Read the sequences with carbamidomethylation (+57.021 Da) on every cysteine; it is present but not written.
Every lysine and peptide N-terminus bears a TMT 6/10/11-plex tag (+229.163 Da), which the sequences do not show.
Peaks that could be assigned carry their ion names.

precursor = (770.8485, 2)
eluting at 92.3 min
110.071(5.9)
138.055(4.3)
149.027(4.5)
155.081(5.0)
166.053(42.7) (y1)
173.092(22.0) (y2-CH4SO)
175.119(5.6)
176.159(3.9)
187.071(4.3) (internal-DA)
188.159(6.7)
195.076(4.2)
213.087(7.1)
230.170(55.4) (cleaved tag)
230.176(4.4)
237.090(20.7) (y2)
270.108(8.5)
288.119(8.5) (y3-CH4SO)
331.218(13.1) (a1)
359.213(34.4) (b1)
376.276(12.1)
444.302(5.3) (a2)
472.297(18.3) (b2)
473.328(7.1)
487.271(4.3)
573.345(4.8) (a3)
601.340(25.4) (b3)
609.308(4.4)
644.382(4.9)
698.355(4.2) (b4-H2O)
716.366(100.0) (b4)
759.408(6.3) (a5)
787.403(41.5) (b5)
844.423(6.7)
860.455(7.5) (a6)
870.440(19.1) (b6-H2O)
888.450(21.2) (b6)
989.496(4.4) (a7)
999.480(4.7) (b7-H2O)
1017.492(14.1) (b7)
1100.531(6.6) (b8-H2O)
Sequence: ELEDATETADAM[Oxidation] [0.99]
Matched intensity: 83% | Cleavages seen: 9 of 11 | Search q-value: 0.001 | Termini: one end was not made by the enzyme | Order not shown by the fragments: T8-D10

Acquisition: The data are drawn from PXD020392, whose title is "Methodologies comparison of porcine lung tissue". The biological source of the sample is Sus scrofa domesticus. Experimental condition: material: lung tissue; tmt mix: control and hydrogen sulfide inhalation lung samples; fraction: fraction 4. Proteins were cut into peptides with trypsin. MS2 spectra: HCD, acquired on Orbitrap Fusion Lumos.